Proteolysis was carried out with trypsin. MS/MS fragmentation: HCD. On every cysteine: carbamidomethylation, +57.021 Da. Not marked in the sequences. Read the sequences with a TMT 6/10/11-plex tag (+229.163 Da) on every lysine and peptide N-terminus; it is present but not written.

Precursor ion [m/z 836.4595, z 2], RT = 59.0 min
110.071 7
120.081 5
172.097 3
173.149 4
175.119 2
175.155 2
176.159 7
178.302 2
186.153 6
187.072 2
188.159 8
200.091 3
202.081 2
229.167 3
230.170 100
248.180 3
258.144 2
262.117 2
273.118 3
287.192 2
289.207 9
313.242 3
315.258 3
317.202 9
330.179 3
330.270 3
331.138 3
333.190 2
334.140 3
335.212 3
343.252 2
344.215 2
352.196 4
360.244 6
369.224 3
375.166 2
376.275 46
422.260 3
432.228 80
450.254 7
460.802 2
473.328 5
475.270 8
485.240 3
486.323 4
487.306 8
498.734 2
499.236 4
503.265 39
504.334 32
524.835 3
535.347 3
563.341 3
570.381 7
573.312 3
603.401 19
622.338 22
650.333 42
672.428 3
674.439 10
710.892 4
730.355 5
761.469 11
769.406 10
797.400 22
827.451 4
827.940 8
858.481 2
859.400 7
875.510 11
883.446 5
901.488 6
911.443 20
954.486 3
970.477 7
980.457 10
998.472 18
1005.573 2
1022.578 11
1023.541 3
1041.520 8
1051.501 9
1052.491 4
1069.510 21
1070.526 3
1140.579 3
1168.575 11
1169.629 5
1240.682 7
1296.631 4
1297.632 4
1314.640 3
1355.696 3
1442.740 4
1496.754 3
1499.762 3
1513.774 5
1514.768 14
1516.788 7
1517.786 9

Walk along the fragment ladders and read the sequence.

The precursor sits at m/z 836.4595 with charge 2+, so the neutral mass is 1670.904 Da.

The y-ion series, read from the C-terminus, with a start of 19.018 (water plus a proton):
y1 376.275: +357.257 = K(+229.16)
y2 504.334: +128.059 = Q
y3 603.401: +99.067 = V
y4 674.439: +71.038 = A
y5 761.469: +87.030 = S
y6 875.510: +114.041 = N
y7 1022.578: +147.068 = F
y9 1240.682: +218.104 = maybe A + F; order not shown
y10 1355.696: +115.014 = D
Final y -> MH+: 316.22 = S with the terminal +229.16

The b series goes from the N-terminus, and its starting value is a proton (1.007):
b1 317.202: +316.195 = S with the terminal +229.16
b2 432.228: +115.026 = D
b3 503.265: +71.037 = A
b4 650.333: +147.068 = F
b5 797.400: +147.067 = F
b6 911.443: +114.043 = N
b7 998.472: +87.029 = S
b8 1069.510: +71.038 = A
b9 1168.575: +99.065 = V
b10 1296.631: +128.056 = Q
Remainder from the last b ion to MH+ minus water: 357.27 = K(+229.16)

Peptide match SDAFFNSAVQK; calc. mass 1670.903 Da.

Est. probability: 0.99
Peak labels:
120.081: F immonium
187.072: int(DA)
202.081: int(NS)
230.170: whole tag
258.144: int(SAV)
262.117: int(FN)
273.118: int(NSA)
289.207: a1
317.202: b1
334.140: int(DAF)
376.275: y1
432.228: b2
475.270: a3
486.323: y2-H2O
487.306: y2-NH3
503.265: b3
504.334: y2
603.401: y3
622.338: a4
650.333: b4
674.439: y4
761.469: y5
769.406: a5
797.400: b5
827.451: parent-H2O^2+
827.940: parent-NH3^2+
858.481: y6-NH3
875.510: y6
883.446: a6
911.443: b6
970.477: a7
980.457: b7-H2O
998.472: b7
1022.578: y7
1041.520: a8
1051.501: b8-H2O
1052.491: b8-NH3
1069.510: b8
1140.579: a9
1168.575: b9
1240.682: y9
1296.631: b10
1297.632: b10 13C
1355.696: y10